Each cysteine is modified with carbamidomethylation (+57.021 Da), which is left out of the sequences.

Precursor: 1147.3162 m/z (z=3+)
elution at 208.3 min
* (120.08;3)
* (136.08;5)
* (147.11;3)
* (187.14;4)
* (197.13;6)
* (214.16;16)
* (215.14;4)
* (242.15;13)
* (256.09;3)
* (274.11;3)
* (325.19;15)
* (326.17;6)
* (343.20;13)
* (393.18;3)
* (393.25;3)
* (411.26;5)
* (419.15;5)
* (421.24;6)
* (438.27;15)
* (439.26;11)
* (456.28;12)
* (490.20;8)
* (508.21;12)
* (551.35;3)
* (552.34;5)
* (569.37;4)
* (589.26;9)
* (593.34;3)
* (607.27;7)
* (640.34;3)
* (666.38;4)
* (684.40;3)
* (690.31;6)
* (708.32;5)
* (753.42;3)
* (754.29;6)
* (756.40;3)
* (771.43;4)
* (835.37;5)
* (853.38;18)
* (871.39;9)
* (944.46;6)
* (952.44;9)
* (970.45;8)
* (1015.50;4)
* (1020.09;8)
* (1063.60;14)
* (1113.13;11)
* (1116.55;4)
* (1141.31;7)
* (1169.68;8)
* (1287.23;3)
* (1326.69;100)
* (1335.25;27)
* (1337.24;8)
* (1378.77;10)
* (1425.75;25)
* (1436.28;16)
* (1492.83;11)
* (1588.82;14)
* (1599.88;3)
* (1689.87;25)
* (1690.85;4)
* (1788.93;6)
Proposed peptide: QITIIDSPSFIVSPLNSSSALALRSPASIEVVK
How sure: strong, 90%
PTMs: none | Formula: C154H259N39O49 | Mass error: +8.5 ppm | Order not shown by the fragments: Q1-I2, P8-F10, P14-V32
Explained peaks: 120.08 immonium F, 147.11 y1, 187.14 int(IT-CO), 197.13 int(IT-H2O), 214.16 a2, 215.14 int(IT), 242.15 b2, 325.19 b3-H2O, 326.17 b3-NH3, 343.20 b3, 438.27 b4-H2O, 439.26 b4-NH3, 456.28 b4, 551.35 b5-H2O, 552.34 b5-NH3, 569.37 b5, 666.38 b6-H2O, 684.40 b6, 753.42 b7-H2O, 771.43 b7, 1020.09 y20++, 1063.60 y21++, 1113.13 y22++, 1141.31 precursor-H2O+++, 1169.68 y23++, 1335.25 y26++, 1378.77 y27++, 1436.28 y28++, 1492.83 y29++, 1599.88 y31++

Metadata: Source species: Homo sapiens. Proteins analysed by LC-MS/MS on a Q Exactive. Recorded for this sample: method: Q Exactive, LC-MS/MS. Proteolytic enzyme: trypsin. These are HCD spectra.